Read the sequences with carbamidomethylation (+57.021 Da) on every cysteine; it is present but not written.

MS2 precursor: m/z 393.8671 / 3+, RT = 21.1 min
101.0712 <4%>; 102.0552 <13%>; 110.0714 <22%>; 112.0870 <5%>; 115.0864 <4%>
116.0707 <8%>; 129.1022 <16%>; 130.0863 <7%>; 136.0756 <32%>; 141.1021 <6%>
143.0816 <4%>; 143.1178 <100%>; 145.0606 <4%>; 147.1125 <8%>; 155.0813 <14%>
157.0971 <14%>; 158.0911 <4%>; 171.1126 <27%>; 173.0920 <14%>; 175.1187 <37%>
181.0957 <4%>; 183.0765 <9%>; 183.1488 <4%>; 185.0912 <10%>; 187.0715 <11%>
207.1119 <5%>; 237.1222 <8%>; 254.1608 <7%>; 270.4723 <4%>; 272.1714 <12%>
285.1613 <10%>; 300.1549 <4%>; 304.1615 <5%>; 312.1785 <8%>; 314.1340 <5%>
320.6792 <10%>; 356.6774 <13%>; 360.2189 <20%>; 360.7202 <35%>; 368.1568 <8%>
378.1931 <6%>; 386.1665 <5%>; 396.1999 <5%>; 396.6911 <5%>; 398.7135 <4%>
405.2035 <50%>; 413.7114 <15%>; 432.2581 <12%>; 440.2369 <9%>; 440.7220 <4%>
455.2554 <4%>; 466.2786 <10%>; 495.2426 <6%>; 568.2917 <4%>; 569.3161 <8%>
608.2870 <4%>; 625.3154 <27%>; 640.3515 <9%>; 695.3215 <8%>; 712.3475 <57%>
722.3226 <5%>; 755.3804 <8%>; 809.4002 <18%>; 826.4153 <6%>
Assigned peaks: 175.1187: y1; 312.1785: y2; 440.2369: y3; 568.2917: y4; 625.3154: y5; 712.3475: y6; 356.6774: y6++; 809.4002: y7; 405.2035: y7++; 440.7220: y8++; 171.1126: b2; 300.1549: b3; 158.0911: y1-NH3; 608.2870: y5-NH3; 695.3215: y6-NH3; 396.1999: y7-H2O++; 396.6911: y7-NH3++; 143.1178: a2; 145.0606: int SG; 157.0971: int PS-CO; 185.0912: int PS; 101.0712: imm Q; 102.0552: imm E; 110.0714: imm H; 112.0870: imm R-NH3
Peptide call: GLEAPSGQQHR
Est. probability: 0.99
Other candidates: nothing close
Mods: none
Formula: C48H78N18O17
Calculated mass: 1178.5792 Da
Matched intensity: 55%
Bonds covered: 9 of 10
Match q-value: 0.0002
Species: Homo sapiens
Observed mass: 1178.579 Da

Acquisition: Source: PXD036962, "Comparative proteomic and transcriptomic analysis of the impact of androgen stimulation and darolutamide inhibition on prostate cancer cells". The sample derives from Homo sapiens. Experimental condition: strain: VCaP; material: prostate cancer cell line. Peptides were produced with trypsin as the protease. How were the spectra acquired? On Q Exactive Plus, using HCD.